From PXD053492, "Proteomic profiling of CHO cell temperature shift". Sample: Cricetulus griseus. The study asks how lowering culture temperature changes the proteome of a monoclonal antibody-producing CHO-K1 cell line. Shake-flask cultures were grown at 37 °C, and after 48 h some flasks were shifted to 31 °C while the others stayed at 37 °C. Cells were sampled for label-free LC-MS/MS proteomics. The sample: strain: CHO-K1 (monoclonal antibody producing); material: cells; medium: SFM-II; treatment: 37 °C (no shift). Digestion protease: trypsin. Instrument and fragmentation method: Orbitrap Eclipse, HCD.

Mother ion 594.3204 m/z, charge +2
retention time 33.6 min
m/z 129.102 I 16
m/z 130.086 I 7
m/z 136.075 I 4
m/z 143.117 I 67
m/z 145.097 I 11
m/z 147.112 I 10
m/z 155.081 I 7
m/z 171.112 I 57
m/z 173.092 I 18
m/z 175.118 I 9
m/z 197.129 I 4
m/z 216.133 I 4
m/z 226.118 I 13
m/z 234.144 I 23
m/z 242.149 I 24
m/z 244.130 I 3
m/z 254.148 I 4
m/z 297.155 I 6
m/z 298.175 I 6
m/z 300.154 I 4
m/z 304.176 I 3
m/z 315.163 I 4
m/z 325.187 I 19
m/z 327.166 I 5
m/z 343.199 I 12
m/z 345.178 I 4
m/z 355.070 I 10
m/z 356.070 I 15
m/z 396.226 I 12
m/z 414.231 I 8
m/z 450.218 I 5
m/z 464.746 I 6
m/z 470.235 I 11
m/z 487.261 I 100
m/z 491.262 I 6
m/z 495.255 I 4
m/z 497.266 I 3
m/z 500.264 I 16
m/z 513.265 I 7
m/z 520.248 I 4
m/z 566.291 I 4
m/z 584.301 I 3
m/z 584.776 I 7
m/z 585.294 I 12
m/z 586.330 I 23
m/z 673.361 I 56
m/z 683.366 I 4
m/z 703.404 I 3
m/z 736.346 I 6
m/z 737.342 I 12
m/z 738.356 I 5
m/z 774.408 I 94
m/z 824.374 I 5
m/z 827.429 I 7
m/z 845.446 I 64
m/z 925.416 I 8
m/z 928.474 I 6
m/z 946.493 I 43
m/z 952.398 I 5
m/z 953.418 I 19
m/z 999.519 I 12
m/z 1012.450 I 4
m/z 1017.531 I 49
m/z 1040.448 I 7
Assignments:
a2	143.117
internal-AT-CO	145.097
internal-AT-H2O	155.081
b2	171.112
internal-AT	173.092
y1	175.118
internal-VP	197.129
internal-ATA-H2O	226.118
b3	242.149
internal-ATA	244.130
b4-H2O	325.187
b4	343.199
internal-ATAT	345.178
b5-H2O	396.226
b5	414.231
y9-H2O++	464.746
y4-NH3	470.235
y4	487.261
b6-H2O	497.266
y10-H2O++	500.264
b7-H2O	584.301
y5	586.330
y6	673.361
b8-H2O	683.366
y7	774.408
y8-H2O	827.429
y8	845.446
y9-H2O	928.474
y9	946.493
y10-H2O	999.519
y10	1017.531
Ranked matches: {"AVATATSVPSQR": "very strong"}
Elemental formula: C49H86N16O18 | Calculated mass: 1186.6306 Da | Mass error: -3.7 ppm | Matched intensity: 76% | Backbone bonds with an ion: 8 of 11 | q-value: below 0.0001 | Precursor neutral mass: 1186.626 Da | Residues whose order the peaks leave open: A1-V2, P9-Q11